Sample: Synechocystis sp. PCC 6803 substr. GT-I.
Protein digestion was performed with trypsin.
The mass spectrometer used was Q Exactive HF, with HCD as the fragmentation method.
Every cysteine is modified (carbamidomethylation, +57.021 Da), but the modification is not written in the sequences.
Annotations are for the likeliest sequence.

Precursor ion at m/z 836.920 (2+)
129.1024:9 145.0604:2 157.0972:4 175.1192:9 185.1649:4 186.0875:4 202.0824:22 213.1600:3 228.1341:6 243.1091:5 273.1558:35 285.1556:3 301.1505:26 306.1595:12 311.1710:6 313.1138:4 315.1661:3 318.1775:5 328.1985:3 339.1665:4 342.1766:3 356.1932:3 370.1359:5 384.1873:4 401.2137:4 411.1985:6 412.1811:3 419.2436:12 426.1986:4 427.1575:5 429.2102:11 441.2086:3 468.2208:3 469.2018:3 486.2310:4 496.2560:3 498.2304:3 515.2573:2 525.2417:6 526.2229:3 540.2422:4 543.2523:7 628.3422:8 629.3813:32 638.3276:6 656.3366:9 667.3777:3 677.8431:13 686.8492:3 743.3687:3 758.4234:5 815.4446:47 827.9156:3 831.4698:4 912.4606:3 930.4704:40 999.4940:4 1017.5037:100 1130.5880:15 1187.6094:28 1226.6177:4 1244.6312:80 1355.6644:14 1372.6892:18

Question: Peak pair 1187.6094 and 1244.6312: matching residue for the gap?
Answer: Delta = 57.0218; match: glycine (G) (residue mass 57.0215).

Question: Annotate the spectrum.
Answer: 175.1192 is y1 +R | 306.1595 is y2 +M | 419.2436 is y3 +I | 629.3813 is y5 +PI | 758.4234 is y6 +E | 815.4446 is y7 +G | 930.4704 is y8 +N(+0.98) | 1017.5037 is y9 +S | 1130.5880 is y10 +I | 1187.6094 is y11 +G | 1244.6312 is y12 +G | 1372.6892 is y13 +Q | 686.8492 is y13^2 | 145.0604 is b2 +SG | 202.0824 is b3 +G | 301.1505 is b4 +V | 429.2102 is b5 +Q | 486.2310 is b6 +G | 543.2523 is b7 +G | 656.3366 is b8 +I | 743.3687 is b9 +S | 912.4606 is y8-H2O | 999.4940 is y9-H2O | 1226.6177 is y12-H2O | 1355.6644 is y13-NH3 | 677.8431 is y13-H2O^2 | 411.1985 is b5-H2O | 412.1811 is b5-NH3 | 468.2208 is b6-H2O | 469.2018 is b6-NH3 | 525.2417 is b7-H2O | 526.2229 is b7-NH3 | 638.3276 is b8-H2O | 273.1558 is a4 | 401.2137 is a5 | 515.2573 is a7 | 628.3422 is a8 | 827.9156 is prec-H2O^2 | 129.1024 is internal-GV-CO | 157.0972 is internal-GV | 186.0875 is internal-QG | 228.1341 is internal-VQ | 243.1091 is internal-QGG | 285.1556 is internal-GVQ | 315.1661 is internal-GGIS | 342.1766 is internal-GGVQ | 356.1932 is internal-QGGI

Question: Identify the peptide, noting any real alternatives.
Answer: SGGVQGGISN(+0.98)GEPIIMR (confidence 99%)